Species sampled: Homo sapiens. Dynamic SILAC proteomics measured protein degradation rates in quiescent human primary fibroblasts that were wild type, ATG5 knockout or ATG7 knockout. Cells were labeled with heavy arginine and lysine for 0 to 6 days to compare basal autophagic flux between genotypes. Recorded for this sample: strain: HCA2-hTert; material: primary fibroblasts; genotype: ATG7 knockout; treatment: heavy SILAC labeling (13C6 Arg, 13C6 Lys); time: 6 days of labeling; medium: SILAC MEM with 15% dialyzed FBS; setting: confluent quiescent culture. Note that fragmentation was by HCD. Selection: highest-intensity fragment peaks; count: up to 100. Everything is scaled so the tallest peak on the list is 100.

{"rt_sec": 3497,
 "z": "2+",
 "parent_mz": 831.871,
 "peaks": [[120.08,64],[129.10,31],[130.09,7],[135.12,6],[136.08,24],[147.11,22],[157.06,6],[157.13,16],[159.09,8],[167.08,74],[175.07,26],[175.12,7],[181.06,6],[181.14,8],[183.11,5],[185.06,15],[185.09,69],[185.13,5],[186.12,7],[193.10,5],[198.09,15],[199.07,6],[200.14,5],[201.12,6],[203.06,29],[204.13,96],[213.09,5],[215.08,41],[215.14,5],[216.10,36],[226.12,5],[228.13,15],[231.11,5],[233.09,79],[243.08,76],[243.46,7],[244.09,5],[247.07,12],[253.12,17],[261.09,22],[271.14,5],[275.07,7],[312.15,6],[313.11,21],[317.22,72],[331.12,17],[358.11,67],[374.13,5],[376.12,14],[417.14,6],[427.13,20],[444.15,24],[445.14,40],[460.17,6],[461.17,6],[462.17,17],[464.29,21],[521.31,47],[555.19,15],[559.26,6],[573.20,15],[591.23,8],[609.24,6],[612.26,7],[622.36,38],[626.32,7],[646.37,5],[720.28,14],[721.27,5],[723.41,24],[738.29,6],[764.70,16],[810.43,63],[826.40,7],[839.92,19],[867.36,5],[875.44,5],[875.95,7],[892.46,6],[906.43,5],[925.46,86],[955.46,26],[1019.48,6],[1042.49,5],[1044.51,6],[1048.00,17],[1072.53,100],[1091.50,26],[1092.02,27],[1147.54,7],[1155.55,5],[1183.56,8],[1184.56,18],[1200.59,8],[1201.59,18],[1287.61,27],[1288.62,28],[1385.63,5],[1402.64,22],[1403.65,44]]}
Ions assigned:
120.08,immonium F
129.10,y1-H2O
130.09,y1-NH3
147.11,y1
175.07,int. DS-CO
185.06,int. DS-H2O
186.12,y2-H2O
198.09,int. SQ-H2O
203.06,int. DS
204.13,y2
216.10,int. SQ
233.09,a2
243.08,b2-H2O
247.07,int. MD
261.09,b2
313.11,int. DSQ-H2O
317.22,y3
331.12,int. DSQ
358.11,b3-H2O
376.12,b3
445.14,b4-H2O
462.17,int. MDSQ
464.29,y4
521.31,y5
573.20,b5-H2O
622.36,y6
723.41,y7
810.43,y8
925.46,y9
1072.53,y10
1183.56,y11-NH3
1200.59,y11
1287.61,y12
1288.62,y12+i
1385.63,y13-NH3
1402.64,y13
Best match: EMDSQFDSTTGFLGK, 0.99
Mods: none; Formula: C71H107N17O27S; Calculated mass: 1661.7243 Da; Intensity explained: 61%; From protein: BET1 homolog (BET1, O15155)